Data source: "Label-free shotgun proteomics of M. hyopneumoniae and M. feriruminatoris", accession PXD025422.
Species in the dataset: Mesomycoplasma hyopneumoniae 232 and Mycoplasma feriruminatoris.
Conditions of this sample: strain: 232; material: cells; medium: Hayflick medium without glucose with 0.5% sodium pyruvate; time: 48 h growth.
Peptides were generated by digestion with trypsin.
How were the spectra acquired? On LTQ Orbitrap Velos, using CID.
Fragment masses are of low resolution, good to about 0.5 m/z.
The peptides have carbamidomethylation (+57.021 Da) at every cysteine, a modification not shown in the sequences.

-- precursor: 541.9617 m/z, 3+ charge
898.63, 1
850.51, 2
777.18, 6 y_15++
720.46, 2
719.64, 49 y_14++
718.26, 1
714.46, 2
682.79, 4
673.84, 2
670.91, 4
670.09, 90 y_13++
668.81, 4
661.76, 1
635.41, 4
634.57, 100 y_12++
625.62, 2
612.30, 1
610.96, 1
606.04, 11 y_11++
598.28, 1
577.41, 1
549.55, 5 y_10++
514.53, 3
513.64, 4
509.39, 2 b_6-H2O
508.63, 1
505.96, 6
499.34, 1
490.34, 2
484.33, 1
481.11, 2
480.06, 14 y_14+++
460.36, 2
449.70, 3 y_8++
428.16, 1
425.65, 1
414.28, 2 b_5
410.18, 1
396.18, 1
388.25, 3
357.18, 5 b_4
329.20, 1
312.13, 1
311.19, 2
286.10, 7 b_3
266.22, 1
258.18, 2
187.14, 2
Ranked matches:
1) ADVAGIAQALHSTIEK, 0.99
Mods: none; Precursor error: +0.3 ppm; Explained intensity: 80%; Cleavages seen: 7 of 15; Order not fixed by the main ion series: A7-Q8, A9-K16